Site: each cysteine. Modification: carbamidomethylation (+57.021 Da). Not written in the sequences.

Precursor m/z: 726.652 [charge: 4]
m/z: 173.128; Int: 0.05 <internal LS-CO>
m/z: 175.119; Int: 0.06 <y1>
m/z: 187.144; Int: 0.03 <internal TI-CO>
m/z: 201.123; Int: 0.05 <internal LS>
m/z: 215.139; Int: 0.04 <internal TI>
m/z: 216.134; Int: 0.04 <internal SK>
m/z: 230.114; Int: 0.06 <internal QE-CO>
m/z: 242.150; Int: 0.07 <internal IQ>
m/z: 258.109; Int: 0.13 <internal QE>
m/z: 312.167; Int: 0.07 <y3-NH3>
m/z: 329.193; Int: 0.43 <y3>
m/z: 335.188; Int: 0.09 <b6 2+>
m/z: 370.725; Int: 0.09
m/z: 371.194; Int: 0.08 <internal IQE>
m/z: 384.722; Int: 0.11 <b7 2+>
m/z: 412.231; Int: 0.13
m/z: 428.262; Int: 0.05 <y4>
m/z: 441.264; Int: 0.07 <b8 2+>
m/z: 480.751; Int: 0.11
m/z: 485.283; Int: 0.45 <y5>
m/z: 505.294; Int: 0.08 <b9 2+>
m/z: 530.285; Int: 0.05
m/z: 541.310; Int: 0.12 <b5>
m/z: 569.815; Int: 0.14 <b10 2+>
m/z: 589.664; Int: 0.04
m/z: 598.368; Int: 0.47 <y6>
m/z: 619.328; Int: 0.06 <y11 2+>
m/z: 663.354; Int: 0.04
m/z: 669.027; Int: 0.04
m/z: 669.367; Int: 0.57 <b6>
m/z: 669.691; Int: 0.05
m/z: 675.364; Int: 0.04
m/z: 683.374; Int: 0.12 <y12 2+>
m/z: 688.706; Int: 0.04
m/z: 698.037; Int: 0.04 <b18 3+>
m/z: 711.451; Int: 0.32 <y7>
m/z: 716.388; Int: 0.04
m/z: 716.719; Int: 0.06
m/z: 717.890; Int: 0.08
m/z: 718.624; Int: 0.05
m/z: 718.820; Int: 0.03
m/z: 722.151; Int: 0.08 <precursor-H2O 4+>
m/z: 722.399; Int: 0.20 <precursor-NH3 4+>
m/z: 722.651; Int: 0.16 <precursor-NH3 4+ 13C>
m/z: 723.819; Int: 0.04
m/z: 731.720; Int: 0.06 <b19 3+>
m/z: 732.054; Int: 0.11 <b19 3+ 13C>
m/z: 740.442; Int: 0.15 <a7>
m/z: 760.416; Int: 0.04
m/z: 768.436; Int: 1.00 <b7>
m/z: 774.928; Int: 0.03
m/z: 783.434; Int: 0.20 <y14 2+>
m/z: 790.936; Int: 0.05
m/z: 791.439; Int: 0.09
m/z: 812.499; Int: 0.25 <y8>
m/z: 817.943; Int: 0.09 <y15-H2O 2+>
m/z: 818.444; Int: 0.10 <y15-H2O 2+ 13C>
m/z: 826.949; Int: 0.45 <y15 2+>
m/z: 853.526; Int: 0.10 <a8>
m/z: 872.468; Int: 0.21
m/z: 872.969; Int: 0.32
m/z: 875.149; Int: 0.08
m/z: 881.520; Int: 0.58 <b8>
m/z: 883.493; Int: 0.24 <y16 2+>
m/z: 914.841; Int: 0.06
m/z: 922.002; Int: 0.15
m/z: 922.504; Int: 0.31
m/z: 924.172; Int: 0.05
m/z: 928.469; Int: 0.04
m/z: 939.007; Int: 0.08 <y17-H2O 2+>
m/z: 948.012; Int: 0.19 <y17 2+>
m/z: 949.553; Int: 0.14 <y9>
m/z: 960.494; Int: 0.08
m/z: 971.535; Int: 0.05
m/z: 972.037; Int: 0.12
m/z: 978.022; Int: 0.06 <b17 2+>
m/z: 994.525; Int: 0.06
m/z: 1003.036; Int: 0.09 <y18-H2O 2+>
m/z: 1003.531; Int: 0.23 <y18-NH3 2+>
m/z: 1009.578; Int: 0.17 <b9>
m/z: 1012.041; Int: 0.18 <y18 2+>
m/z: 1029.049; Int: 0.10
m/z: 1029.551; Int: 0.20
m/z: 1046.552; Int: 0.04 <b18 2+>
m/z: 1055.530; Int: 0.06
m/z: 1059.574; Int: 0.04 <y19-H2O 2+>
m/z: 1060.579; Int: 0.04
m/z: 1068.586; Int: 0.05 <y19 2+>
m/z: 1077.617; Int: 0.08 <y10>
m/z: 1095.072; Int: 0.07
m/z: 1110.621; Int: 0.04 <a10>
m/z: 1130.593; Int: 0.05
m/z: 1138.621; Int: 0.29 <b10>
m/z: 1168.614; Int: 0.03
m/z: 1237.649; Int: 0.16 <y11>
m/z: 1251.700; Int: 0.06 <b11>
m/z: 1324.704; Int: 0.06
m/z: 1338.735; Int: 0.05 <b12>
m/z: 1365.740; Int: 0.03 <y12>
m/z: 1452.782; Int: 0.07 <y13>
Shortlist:
* VARVDQVIQELSLSKCQHTIIGVPGR 0.99
PTMs: only the fixed ones
Formula: C125H215N39O38S
Intensity explained: 75%
Backbone bonds with an ion: 20 of 25
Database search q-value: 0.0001
Measured neutral mass: 2902.579 Da
Order not fixed by the main ion series: V1-D5, P24-G25

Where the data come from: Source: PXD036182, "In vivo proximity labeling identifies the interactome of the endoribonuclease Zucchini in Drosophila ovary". The sample under study is from Drosophila melanogaster. Sample details: material: ovary; genotype: transgenic Zucchini-TurboID; treatment: bait: Zucchini-TurboID; extract: streptavidin-enriched biotinylated peptides. The digest was prepared with trypsin. MS instrument: Orbitrap Eclipse | fragmentation: HCD.